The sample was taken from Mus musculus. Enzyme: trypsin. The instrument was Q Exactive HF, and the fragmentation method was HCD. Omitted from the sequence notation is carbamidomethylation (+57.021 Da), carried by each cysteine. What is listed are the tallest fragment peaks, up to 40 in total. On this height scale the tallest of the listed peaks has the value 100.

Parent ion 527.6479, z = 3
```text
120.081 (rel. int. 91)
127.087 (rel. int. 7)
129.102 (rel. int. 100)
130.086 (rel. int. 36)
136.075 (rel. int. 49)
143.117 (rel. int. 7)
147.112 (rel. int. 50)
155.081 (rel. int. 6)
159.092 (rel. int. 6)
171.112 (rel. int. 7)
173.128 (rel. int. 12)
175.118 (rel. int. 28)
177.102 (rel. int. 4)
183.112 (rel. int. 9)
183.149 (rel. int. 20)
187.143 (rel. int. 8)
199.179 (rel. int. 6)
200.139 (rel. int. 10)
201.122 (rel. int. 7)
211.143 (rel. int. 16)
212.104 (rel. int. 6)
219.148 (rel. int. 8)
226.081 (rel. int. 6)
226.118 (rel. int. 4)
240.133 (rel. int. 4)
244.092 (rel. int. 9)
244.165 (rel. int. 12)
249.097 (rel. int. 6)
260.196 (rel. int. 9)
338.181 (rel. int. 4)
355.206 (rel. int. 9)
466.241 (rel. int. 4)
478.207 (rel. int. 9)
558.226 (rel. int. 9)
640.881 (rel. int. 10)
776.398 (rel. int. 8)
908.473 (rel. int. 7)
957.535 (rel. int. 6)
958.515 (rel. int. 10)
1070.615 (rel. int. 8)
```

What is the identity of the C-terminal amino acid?
K (lysine).

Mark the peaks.
m/z 147.11: y1 +K
m/z 260.20: y2 +L
m/z 187.14: y3^2 +L
m/z 957.54: y8
m/z 1070.62: y9 +L
m/z 640.88: y11^2 +PL
m/z 200.14: b2 +KA
m/z 129.10: y1-18
m/z 130.09: y1-17
m/z 183.11: b2-17

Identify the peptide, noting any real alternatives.
1) KATPLLESRPDLLK: 99%